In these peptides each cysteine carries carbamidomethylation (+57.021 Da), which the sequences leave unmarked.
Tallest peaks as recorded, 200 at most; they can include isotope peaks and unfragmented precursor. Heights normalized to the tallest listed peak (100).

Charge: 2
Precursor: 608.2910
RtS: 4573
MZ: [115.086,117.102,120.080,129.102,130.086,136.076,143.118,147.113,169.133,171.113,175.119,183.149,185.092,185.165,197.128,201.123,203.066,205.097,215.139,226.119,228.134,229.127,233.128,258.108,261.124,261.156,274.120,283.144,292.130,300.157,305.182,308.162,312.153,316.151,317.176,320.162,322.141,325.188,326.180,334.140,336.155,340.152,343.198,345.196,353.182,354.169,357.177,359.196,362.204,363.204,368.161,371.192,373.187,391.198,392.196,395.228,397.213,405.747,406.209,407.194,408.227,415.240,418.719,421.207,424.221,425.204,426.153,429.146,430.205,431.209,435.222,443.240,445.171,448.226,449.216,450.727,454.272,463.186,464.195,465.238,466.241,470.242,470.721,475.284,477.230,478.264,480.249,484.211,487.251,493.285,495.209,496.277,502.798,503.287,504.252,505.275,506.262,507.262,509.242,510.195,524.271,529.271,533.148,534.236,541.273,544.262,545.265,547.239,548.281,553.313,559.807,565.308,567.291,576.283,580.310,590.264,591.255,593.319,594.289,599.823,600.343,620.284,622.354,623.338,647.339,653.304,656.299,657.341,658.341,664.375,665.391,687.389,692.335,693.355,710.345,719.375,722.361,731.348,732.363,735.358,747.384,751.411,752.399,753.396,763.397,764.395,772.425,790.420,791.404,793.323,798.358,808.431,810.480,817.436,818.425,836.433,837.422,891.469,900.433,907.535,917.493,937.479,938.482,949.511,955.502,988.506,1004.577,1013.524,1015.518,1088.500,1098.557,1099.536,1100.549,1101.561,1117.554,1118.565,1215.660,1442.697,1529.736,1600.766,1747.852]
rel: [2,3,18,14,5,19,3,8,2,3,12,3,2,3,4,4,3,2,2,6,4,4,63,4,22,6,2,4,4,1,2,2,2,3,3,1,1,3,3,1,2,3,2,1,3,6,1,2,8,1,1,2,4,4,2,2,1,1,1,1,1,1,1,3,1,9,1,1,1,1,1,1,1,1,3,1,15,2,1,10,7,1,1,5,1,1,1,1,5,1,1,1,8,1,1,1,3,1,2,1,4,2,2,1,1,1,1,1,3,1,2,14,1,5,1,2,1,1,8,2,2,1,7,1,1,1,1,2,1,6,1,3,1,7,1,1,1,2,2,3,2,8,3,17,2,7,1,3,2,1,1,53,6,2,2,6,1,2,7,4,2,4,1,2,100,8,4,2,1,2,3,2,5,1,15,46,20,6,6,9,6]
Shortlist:
* SDLM[+15.9949]MFIGGTK | 90%
Calculated mass: 1214.5675 Da | Precursor mass error: -0.1 ppm | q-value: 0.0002 | Source protein: Autophagy-related protein 16 domain-containing protein (g.23178, A0A1B6H368) | Protein positions: 237-247
Matched peaks: 120.080 -> F immonium; 129.102 -> y1-H2O; 130.086 -> y1-NH3; 147.113 -> y1; 203.066 -> b2; 305.182 -> y3; 316.151 -> b3; 362.204 -> y4; 363.204 -> y4 M+1; 445.171 -> b4-H2O; 463.186 -> b4; 475.284 -> y5; 622.354 -> y6; 753.396 -> y7; 836.433 -> y8-CH4SO; 900.433 -> y8; 949.511 -> y9-CH4SO; 1013.524 -> y9

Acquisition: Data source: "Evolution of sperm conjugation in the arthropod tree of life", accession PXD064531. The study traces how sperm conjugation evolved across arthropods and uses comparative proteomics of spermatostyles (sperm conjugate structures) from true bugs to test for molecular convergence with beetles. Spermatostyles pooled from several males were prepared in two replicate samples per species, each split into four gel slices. Conditions of this sample: organism: Cuerna striata; material: spermatostyles (pooled from several males); extract: SDS-PAGE gel slice, in-gel tryptic digest; fraction: gel slice 2. Enzyme: trypsin. Run on Orbitrap Fusion Lumos.